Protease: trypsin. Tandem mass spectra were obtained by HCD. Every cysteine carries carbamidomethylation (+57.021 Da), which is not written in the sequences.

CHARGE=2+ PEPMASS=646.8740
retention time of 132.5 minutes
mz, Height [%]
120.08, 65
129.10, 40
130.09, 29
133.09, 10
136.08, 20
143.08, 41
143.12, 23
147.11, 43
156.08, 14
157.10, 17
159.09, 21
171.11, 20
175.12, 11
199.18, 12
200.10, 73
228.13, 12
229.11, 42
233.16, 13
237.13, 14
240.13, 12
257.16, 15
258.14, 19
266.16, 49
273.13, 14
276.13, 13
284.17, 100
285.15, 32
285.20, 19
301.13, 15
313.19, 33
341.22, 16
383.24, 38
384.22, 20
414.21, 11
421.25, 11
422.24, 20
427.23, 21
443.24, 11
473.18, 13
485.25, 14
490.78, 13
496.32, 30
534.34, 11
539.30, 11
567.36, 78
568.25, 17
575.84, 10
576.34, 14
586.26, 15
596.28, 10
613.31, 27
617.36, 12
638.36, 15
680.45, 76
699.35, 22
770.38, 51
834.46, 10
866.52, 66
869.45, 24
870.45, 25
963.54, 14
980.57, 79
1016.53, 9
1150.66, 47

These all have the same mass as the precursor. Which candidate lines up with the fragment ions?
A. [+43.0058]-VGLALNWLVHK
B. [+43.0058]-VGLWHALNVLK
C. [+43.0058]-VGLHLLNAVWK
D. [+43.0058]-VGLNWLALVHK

D - [+43.0058]-VGLNWLALVHK.

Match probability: 99%
Peak labels: 129.10 [y1-H2O], 130.09 [y1-NH3], 143.08 [b1], 143.12 [int(GL-CO)], 147.11 [y1], 159.09 [imm W], 171.11 [int(GL)], 200.10 [b2], 228.13 [int(LN)], 237.13 [int(VH)], 266.16 [y2-H2O], 273.13 [int(NW-CO)], 284.17 [y2], 285.15 [int(GLN)], 301.13 [int(NW)], 313.19 [b3], 383.24 [y3], 414.21 [int(LNW)], 421.25 [int(ALVH)], 427.23 [b4], 485.25 [int(NWLA)], 490.78 [y8^2], 496.32 [y4], 567.36 [y5], 575.84 [y10^2], 576.34 [y10^2+i], 596.28 [b5-NH3], 613.31 [b5], 680.45 [y6], 866.52 [y7], 963.54 [y8-NH3], 980.57 [y8], 1150.66 [y10]